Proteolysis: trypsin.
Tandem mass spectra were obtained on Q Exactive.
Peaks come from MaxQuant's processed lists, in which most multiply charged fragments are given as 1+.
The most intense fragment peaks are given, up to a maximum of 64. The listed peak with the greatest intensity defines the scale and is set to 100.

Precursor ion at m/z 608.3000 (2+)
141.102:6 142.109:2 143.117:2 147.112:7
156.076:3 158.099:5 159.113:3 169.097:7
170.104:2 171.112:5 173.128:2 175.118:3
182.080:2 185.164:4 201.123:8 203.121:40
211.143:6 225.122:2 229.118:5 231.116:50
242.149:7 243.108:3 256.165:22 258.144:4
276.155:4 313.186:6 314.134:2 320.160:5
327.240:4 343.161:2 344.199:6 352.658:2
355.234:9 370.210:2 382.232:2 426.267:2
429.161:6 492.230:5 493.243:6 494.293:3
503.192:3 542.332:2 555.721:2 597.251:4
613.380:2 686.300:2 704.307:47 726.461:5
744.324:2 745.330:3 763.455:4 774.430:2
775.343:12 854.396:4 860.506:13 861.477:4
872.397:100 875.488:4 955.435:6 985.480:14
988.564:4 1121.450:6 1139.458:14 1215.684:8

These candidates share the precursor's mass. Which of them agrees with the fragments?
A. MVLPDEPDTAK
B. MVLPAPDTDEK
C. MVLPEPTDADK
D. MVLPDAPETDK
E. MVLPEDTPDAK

B, namely MVLPAPDTDEK. Matching the b and y ions to the spectrum gives 7 for A, 11 for B, 7 for C, 8 for D and 7 for E.

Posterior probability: 99%
Peak identities: int(PA-CO) 141.102, y1 147.112, int(PA) 169.097, a2 203.121, int(LP) 211.143, b2 231.116, y2-H2O 258.144, y2 276.155, int(PDT) 314.134, b3 344.199, y6^2 352.658, int(PDTD) 429.161, y4 492.230, y9^2 493.243, int(PAPDTD) 597.251, y6-H2O 686.300, y6 704.307, y7 775.343, y8 872.397, y9 985.480